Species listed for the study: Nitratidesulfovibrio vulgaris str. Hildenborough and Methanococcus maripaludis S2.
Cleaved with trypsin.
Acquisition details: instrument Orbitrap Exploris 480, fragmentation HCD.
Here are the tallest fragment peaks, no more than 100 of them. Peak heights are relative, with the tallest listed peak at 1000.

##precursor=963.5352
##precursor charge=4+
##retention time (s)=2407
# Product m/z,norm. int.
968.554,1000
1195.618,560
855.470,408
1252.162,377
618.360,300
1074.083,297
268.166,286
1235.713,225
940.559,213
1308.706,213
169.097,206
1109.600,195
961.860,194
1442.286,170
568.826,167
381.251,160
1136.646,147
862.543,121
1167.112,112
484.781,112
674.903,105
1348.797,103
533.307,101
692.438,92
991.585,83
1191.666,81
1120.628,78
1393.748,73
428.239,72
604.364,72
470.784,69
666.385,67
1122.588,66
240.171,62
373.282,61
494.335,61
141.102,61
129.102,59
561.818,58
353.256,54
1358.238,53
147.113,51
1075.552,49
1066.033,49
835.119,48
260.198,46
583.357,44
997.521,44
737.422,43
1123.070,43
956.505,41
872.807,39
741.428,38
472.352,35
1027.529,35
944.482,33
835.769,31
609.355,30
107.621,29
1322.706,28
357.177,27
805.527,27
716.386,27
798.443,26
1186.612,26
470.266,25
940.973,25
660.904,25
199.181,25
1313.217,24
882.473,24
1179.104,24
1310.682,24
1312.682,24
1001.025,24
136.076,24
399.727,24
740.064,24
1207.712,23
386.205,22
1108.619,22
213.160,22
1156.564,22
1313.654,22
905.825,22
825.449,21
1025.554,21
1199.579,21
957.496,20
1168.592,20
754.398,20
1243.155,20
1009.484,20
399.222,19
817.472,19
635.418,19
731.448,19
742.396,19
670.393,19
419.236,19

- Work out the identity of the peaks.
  [(147.113, "y1 +K"), (260.198, "y2 +I"), (373.282, "y3 +L"), (472.352, "y4 +V"), (635.418, "y5 +Y"), (692.438, "y6 +G"), (805.527, "y7 +L"), (862.543, "y8 +G"), (991.585, "y9 +E"), (1120.628, "y10 +E"), (1191.666, "y11 +A"), (1322.706, "y12 +M"), (1393.748, "y13 +A"), (1025.554, "y19++"), (1074.083, "y20++ +P"), (716.386, "y20+++"), (1109.600, "y21++ +A"), (740.064, "y21+++"), (1167.112, "y22++ +D"), (1195.618, "y23++ +G"), (1252.162, "y24++ +I"), (835.119, "y24+++"), (1308.706, "y25++ +I"), (872.807, "y25+++"), (1358.238, "y26++ +V"), (905.825, "y26+++"), (1442.286, "y28++ +PA"), (961.860, "y28+++"), (583.357, "b5"), (670.393, "b6 +S"), (741.428, "b7 +A"), (798.443, "b8 +G"), (399.727, "b8++"), (855.470, "b9 +G"), (428.239, "b9++"), (968.554, "b10 +I"), (484.781, "b10++"), (533.307, "b11++ +P"), (1136.646, "b12 +A"), (568.826, "b12++"), (1235.713, "b13 +V"), (618.360, "b13++"), (1348.797, "b14 +I"), (674.903, "b14++"), (731.448, "b15++ +I"), (817.472, "b17++ +GD"), (129.102, "y1-H2O"), (1186.612, "y23-H2O++"), (1243.155, "y24-H2O++"), (419.236, "b9-H2O++"), (609.355, "b13-H2O++"), (666.385, "b14-NH3++"), (940.559, "a10"), (1207.712, "a13"), (141.102, "int PA-CO"), (169.097, "int PA"), (213.160, "int VI"), (268.166, "int GIP"), (357.177, "int IGDA"), (381.251, "int IPAV"), (399.222, "int IIGD"), (494.335, "int PAVII"), (136.076, "Imm-Y")]

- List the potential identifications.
  AREILSAGGIPAVIIGDAPGIKDKDAMAEEGLGYVLIK (0.99)

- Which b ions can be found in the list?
  b5, b6, b7, b8, b9, b10, b11, b12, b13, b14, b15 and b17.